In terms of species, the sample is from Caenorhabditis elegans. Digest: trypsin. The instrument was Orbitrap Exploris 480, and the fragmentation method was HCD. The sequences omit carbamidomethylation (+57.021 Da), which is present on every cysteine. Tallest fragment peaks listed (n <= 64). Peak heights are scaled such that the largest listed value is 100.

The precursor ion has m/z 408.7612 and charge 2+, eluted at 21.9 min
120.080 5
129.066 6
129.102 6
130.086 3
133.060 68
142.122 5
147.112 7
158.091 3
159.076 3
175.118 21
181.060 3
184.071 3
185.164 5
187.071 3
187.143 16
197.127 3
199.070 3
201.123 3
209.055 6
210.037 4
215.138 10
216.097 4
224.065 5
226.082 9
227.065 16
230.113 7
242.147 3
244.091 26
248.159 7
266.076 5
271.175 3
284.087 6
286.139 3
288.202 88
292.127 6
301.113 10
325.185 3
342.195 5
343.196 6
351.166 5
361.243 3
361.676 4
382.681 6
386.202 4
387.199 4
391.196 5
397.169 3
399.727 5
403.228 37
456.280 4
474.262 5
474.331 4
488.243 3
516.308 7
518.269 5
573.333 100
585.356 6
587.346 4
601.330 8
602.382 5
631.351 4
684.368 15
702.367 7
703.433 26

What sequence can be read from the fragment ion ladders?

Precursor m/z = 408.7612, charge = 2+, neutral mass = 815.508 Da.

Here is the y series, read from the C-terminus and starting from water plus a proton (19.018):
y1 147.112: +128.094 = K
y2 248.159: +101.047 = T
y3 361.243: +113.084 = L/I
y4 474.331: +113.088 = L/I
y5 602.382: +128.051 = Q
y6 703.433: +101.051 = T
From the last y ion to the whole peptide (MH+): 113.08 = L/I

In the b series, reading runs from the N-terminus and begins at a proton (1.007):
b2 215.138: +214.131 = maybe L/I + T; order not shown
b3 343.196: +128.058 = Q
b4 456.280: +113.084 = L/I
How far from the last b ion to MH+ minus water? 342.22 = unidentified residues

The peptide that matches is ITQLITK, with a calculated mass of 815.512 Da. The ladders do not distinguish L from I.

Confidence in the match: 99%
Peak identities: 147.112 = y1 +K | 248.159 = y2 +T | 361.243 = y3 +I | 474.331 = y4 +L | 602.382 = y5 +Q | 703.433 = y6 +T | 215.138 = b2 +IT | 343.196 = b3 +Q | 456.280 = b4 +L | 129.102 = y1-H2O | 130.086 = y1-NH3 | 585.356 = y5-NH3 | 197.127 = b2-H2O | 325.185 = b3-H2O | 187.143 = a2